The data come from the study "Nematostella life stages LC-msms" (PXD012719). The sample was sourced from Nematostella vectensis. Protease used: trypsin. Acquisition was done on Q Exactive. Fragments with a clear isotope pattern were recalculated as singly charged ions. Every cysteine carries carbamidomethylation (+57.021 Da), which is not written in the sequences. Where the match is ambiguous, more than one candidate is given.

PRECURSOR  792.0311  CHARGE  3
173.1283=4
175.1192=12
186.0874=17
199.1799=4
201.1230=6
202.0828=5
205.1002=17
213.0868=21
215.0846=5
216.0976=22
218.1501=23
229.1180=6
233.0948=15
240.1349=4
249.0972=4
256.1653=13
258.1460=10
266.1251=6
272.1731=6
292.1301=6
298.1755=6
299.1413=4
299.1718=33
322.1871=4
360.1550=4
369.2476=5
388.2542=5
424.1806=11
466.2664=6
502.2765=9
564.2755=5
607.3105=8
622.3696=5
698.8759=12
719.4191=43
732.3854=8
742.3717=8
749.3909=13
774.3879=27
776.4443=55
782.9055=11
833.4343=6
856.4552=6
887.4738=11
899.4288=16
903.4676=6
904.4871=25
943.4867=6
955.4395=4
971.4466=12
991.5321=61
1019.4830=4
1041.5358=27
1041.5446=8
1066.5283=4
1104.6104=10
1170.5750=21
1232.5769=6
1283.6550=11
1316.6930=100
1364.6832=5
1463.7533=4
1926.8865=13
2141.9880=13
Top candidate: MTSQESSCFPDISQGPPHLQK, firm
Molecular formula: C100H156N28O35S2 | Calculated monoisotopic mass: 2373.0729 Da | Precursor mass error: -0.6 ppm | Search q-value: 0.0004 | From protein: SWIRM domain-containing protein (NEMVEDRAFT_v1g105193, A7S5A0) | Residues: 71-91
Marked peaks: y12 at 1316.6930 | y9 at 991.5321 | y7 at 776.4443 | y6 at 719.4191 | y8 at 904.4871 | int. SQ at 216.0976 | int. PD at 213.0868 | int. QG at 186.0874 | a2 at 205.1002 | y16++ at 899.4288 | b2 at 233.0948 | y19 at 2141.9880 | y17 at 1926.8865 | y8-NH3 at 887.4738 | y10 at 1104.6104 | y2-NH3 at 258.1460 | y13++ at 732.3854 | int. IS at 201.1230 | a3 at 292.1301 | int. DI at 229.1180 | b2-H2O at 215.0846 | y5 at 622.3696 | y3 at 388.2542 | int. FPD at 360.1550 | y17-NH3++ at 955.4395 | y18-NH3++ at 1019.4830 | y13 at 1463.7533 | int. IS-CO at 173.1283